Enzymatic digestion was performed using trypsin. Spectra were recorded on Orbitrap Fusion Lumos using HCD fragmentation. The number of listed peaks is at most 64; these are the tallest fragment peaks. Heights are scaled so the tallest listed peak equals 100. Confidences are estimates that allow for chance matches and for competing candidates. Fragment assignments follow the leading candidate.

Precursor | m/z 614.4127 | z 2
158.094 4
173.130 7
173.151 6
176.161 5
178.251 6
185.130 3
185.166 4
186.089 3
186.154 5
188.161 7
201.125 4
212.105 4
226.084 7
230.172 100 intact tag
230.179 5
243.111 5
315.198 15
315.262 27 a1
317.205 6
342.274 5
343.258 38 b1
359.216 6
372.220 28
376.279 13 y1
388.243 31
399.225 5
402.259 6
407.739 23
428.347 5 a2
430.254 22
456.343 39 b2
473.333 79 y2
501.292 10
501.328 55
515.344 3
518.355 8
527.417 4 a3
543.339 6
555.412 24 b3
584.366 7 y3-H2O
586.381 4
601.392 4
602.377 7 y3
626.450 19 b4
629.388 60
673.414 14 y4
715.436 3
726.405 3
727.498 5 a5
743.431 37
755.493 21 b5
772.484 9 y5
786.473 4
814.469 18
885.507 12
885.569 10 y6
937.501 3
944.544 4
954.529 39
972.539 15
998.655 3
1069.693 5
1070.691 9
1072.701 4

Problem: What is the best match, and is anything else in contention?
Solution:
1) [TMT6plex]-ILVAQ[Deamidated]PK[TMT6plex], probability 0.99